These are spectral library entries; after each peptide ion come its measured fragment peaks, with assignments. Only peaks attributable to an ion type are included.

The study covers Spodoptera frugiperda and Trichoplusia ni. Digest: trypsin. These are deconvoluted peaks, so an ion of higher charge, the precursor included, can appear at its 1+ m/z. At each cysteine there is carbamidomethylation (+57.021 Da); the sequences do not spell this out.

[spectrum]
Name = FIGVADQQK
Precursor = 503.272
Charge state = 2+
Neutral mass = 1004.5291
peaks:
[120.081, 1.000] (imm(F)), [129.102, 0.193] (y1-H2O), [130.087, 0.061] (y1-NH3), [147.113, 0.100] (y1), [157.097, 0.053] (int GV),
[228.134, 0.039] (int GVA), [233.165, 0.865] (a2), [244.093, 0.042] (int DQ), [257.125, 0.035] (int QQ), [257.161, 0.061] (y2-H2O),
[258.145, 0.099] (y2-NH3), [261.160, 0.141] (b2), [275.171, 0.083] (y2), [315.130, 0.055] (int ADQ), [318.183, 0.097] (b3),
[343.161, 0.035] (int GVAD), [385.220, 0.077] (y3-H2O), [386.203, 0.135] (y3-NH3), [403.231, 0.054] (y3), [518.258, 0.082] (y4),
[589.293, 0.193] (y5), [688.364, 0.040] (y6), [728.359, 0.039] (y7-NH3), [745.384, 0.502] (y7)
Reliability: 99%

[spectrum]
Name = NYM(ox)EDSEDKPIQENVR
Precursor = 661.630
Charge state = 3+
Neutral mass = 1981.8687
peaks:
[136.076, 0.612] (imm(Y)), [175.119, 0.277] (y1), [244.129, 0.103] (int DK), [250.119, 0.452] (a2), [277.085, 0.089] (int M(ox)E),
[278.114, 0.097] (b2), [388.231, 0.073] (y3), [517.273, 0.123] (y4), [645.332, 0.227] (y5), [758.411, 0.142] (y6),
[855.469, 1.000] (y7), [983.565, 0.179] (y8), [1314.667, 0.142] (y11), [1429.696, 0.122] (y12), [1540.719, 0.094] (y13-H2O),
[1558.732, 0.149] (y13), [1641.774, 0.152] (y14-CH4SO), [1705.770, 0.074] (y14)
Reliability: 99%

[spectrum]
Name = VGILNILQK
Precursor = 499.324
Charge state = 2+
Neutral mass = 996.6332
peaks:
[129.102, 1.000] (a2), [130.086, 0.690] (y1-NH3), [147.113, 0.859] (y1), [157.097, 0.302] (b2), [257.161, 0.209] (y2-H2O),
[258.146, 0.197] (y2-NH3), [275.171, 0.223] (y2), [341.219, 0.387] (int ILN), [388.255, 0.444] (y3), [615.386, 0.351] (y5),
[728.468, 0.548] (y6), [898.567, 0.485] (y8)
Reliability: 99%